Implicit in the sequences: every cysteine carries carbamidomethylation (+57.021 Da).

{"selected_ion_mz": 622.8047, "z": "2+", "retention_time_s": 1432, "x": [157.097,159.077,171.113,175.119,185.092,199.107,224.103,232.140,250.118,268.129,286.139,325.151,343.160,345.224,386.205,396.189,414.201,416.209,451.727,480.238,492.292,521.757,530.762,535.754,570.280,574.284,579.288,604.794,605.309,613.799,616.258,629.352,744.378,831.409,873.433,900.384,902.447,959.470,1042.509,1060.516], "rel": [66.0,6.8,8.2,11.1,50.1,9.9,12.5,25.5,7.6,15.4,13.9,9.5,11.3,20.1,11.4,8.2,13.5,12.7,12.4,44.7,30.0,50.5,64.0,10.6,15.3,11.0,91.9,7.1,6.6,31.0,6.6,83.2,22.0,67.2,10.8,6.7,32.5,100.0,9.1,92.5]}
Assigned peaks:
a2	157.097
int. TG	159.077
int. LG	171.113
y1	175.119
b2	185.092
int. PT	199.107
y2	232.140
b3-H2O	268.129
b3	286.139
b4-H2O	325.151
b4	343.160
y3	345.224
a5	386.205
b5-H2O	396.189
b5	414.201
y7^2	416.209
y8^2	451.727
y9^2	480.238
y4	492.292
y10-H2O^2	521.757
y10^2	530.762
b11^2	535.754
y11-H2O^2	570.280
y11^2	579.288
p-H2O^2	613.799
b7	616.258
y5	629.352
y6	744.378
y7	831.409
b9	900.384
y8	902.447
y9	959.470
y10-H2O	1042.509
y10	1060.516
Sequence: SPTGASDHFLGR (prob. 99%)
Error: +0.2 ppm
Measured neutral mass: 1243.595 Da

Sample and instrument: Conditions of this sample: run type: standard. Dissociation method: HCD. These are synthetic peptides, not a digest.